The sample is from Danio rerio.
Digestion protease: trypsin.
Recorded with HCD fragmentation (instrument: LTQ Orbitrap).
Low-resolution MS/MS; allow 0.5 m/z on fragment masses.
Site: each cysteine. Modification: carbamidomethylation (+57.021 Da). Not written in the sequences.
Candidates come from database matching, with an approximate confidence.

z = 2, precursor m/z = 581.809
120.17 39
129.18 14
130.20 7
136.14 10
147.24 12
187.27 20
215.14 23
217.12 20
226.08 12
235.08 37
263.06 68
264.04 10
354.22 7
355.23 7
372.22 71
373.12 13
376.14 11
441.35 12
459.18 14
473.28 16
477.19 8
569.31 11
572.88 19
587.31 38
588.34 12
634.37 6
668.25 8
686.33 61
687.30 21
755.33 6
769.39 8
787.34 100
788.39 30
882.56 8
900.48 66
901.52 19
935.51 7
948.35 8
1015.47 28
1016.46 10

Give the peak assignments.
147.24  y1 +K
372.22  y3 +PQ
473.28  y4 +T
587.31  y5 +N
686.33  y6 +V
787.34  y7 +T
900.48  y8 +L
1015.47  y9 +D
263.06  b2 +FD
376.14  b3 +L
477.19  b4 +T
354.22  y3-H2O
569.31  y5-H2O
668.25  y6-H2O
769.39  y7-H2O
882.56  y8-H2O
459.18  b4-H2O
235.08  a2
572.88  parent-H2O++
373.12  y3 isotope
588.34  y5 isotope
687.30  y6 isotope
788.39  y7 isotope
901.52  y8 isotope

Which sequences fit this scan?
* FDLTVNTPQK, 99%

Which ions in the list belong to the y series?
y1, y3, y4, y5, y6, y7, y8 and y9.